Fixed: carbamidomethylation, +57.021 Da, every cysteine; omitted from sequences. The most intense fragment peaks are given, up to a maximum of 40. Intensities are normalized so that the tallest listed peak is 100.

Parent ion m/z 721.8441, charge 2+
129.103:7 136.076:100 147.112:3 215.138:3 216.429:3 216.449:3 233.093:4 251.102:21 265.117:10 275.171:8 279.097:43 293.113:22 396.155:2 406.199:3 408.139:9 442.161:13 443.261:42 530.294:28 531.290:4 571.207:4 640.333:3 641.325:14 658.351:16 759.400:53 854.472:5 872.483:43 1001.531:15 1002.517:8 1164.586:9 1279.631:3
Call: YDYELTQSPAGAK 0.99
Modifications: none
Monoisotopic mass: 1441.6725 Da
Precursor error: +0.8 ppm
Bonds covered: 9 of 12
Measured neutral mass: 1441.674 Da
Residues whose order the peaks leave open: Y1-D2, P9-A10, G11-A12
Peak assignments: 136.08 immonium Y | 759.40 y8 | 872.48 y9 | 279.10 b2 | 443.26 y5 | 530.29 y6 | 293.11 int. YE | 251.10 a2 | 658.35 y7 | 1001.53 y10 | 641.33 y7-17 | 442.16 b3 | 265.12 int. YE-28 | 408.14 int. DYE | 1164.59 y11 | 275.17 y3 | 129.10 y1-18 | 854.47 y9-18 | 571.21 b4 | 406.20 int. YEL | 147.11 y1 | 215.14 int. LT

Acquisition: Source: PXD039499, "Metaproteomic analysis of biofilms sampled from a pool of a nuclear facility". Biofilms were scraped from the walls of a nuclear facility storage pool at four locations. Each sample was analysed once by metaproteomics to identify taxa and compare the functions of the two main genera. Recorded for this sample: organism: biofilm bacterial community (Sphingomonas, Caulobacter, Acidovorax); material: biofilm scraped from pool wall; setting: storage pool for radioactive materials in a nuclear facility. The digesting enzyme was trypsin. Spectrometer: Q Exactive HF.